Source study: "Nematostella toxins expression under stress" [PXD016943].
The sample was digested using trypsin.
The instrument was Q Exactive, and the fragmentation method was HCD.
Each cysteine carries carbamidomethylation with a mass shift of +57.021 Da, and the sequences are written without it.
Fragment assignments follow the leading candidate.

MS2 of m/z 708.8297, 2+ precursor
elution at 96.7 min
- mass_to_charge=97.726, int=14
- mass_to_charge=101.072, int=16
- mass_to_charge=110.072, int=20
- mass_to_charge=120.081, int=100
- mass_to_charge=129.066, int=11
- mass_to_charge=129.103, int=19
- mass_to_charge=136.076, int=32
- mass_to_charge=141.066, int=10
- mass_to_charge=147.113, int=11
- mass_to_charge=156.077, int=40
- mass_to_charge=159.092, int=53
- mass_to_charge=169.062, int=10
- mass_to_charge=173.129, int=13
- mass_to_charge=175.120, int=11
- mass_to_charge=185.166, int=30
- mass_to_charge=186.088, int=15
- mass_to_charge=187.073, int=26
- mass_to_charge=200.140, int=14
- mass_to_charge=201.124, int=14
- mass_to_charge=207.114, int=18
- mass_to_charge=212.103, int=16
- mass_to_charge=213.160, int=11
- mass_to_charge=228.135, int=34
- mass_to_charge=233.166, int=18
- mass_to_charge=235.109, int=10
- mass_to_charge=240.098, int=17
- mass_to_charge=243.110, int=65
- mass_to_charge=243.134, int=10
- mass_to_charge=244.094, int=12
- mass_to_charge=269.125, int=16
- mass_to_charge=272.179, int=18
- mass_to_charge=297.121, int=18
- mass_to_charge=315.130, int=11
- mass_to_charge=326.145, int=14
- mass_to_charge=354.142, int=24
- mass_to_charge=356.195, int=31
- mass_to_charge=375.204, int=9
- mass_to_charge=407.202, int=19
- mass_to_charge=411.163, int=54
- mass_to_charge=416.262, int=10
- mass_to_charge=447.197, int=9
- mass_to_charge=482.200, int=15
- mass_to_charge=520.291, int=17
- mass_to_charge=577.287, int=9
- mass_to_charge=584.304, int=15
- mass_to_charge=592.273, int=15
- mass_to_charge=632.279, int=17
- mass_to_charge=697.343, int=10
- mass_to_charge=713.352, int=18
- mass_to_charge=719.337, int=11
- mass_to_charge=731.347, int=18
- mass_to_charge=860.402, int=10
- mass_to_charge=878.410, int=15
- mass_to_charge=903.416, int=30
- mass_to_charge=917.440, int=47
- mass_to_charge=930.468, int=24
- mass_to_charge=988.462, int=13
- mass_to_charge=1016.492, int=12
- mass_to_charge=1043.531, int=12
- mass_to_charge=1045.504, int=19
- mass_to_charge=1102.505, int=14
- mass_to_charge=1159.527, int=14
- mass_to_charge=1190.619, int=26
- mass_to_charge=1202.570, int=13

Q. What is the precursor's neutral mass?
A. Computed: 1415.645 Da. Method: (m/z − 1.00728) × 2.

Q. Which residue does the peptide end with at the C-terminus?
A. It is histidine (H).

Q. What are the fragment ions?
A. y1 156.08 | y2 243.11 | y3 356.20 | y5 584.30 | y6 713.35 | y7 860.40 | y8 917.44 | y9 988.46 | y10 1045.50 | y11 1102.51 | y12 1159.53 | b2 187.07 | b4 315.13 | b2-H2O 169.06 | b3-H2O 240.10 | b4-H2O 297.12 | b5-H2O 354.14 | b6-H2O 411.16 | b7-H2O 482.20 | int. GA-CO 101.07 | int. GA 129.07 | int. LS-CO 173.13 | int. GAG 186.09 | int. LS 201.12 | imm. H 110.07 | imm. F 120.08

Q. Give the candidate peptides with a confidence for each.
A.
  EGAGGGAGFEDILSH [secure, 99%]

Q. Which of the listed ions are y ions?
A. y1, y2, y3, y5, y6, y7, y8, y9, y10, y11 and y12.

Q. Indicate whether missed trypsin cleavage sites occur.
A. No, none.

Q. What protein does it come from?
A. Uncharacterized protein (NEMVEDRAFT_v1g118966, A7SHV1), residues 73 to 87.